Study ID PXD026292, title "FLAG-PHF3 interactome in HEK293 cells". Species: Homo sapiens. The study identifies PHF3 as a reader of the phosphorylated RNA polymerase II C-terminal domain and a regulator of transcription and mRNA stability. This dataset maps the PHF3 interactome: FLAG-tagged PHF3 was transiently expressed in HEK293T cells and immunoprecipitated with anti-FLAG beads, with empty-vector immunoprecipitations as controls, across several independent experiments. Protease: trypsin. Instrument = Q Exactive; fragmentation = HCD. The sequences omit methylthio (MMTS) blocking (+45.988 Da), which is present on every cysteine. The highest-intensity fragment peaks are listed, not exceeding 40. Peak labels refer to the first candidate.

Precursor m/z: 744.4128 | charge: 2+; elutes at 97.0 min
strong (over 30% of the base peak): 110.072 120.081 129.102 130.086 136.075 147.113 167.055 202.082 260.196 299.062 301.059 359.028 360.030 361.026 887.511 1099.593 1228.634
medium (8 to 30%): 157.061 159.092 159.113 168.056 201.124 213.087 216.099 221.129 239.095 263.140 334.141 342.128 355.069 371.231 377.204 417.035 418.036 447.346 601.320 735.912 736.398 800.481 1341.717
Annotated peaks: 147.113 (y1 +K), 260.196 (y2 +L), 601.320 (y5 +PDE), 800.481 (b7), 887.511 (b8 +S), 1099.593 (b10 +PD), 1228.634 (b11 +E), 1341.717 (b12 +L), 129.102 (y1-H2O), 130.086 (y1-NH3), 371.231 (y3-H2O), 342.128 (internal PDE), 120.081 (Imm-F)
Assignment: RVQFGVLSPDELK
How sure: probable, 90%
Modifications: none
Precursor error: -2.2 ppm
Explained intensity: 40%
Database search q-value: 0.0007
From protein: DNA-directed RNA polymerase II subunit RPB1 (POLR2A, P24928)
Residues: 20-32
Protein's organism: Homo sapiens